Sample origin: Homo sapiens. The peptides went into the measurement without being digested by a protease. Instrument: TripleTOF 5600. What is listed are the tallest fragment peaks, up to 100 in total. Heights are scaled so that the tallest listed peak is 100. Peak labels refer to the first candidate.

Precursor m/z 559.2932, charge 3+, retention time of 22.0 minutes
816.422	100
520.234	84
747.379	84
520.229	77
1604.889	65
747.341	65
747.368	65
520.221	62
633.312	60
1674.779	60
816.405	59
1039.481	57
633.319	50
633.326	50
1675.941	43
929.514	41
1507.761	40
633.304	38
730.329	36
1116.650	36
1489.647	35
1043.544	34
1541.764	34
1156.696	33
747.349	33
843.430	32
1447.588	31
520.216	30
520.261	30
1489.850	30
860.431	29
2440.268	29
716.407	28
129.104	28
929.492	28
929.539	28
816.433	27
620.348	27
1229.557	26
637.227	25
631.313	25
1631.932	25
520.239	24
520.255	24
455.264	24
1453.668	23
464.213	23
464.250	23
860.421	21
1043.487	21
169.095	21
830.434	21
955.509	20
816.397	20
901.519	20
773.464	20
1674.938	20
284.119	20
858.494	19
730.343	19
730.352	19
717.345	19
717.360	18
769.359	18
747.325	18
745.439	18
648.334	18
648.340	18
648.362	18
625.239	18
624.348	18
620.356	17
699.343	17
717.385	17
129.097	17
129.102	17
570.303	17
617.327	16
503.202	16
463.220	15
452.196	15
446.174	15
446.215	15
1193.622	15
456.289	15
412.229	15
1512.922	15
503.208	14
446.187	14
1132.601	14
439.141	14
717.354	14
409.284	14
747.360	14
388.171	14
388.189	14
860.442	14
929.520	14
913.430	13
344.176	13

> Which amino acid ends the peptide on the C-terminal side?
N, asparagine.

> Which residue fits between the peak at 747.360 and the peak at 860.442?
Measured gap 113.082 versus residue mass 113.084: a match to leucine or isoleucine (L/I).

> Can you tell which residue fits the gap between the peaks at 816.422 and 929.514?
A gap of 113.092 fits leucine or isoleucine (L/I), residue mass 113.084.

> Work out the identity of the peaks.
463.220 [y4] | 520.234 [y5 +G] | 633.319 [y6 +L] | 747.360 [y7 +N] | 860.442 [y8 +L] | 1193.622 [y11 +SFV] | 1507.761 [y14 +DAK] | 169.095 [b2 +AP] | 284.119 [b3 +D] | 717.354 [b7] | 816.422 [b8 +V] | 929.514 [b9 +L] | 1043.544 [b10 +N] | 446.187 [y4-17] | 503.208 [y5-17] | 730.343 [y7-17] | 843.430 [y8-17] | 699.343 [b7-18] | 570.303 [b11-17^2]

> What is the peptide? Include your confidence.
APDAKSFVLNLGKDSN (99%)

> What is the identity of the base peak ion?
That's b8 at m/z 816.422, in other words the first 8 residues (APDAKSFV), charge 1+.

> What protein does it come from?
Galectin-1 (LGALS1, P09382), residues 25 to 40.

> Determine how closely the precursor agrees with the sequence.
The calculated m/z is 559.2932, so the error is 0.0 ppm.

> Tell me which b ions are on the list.
b2, b3, b7, b8, b9 and b10.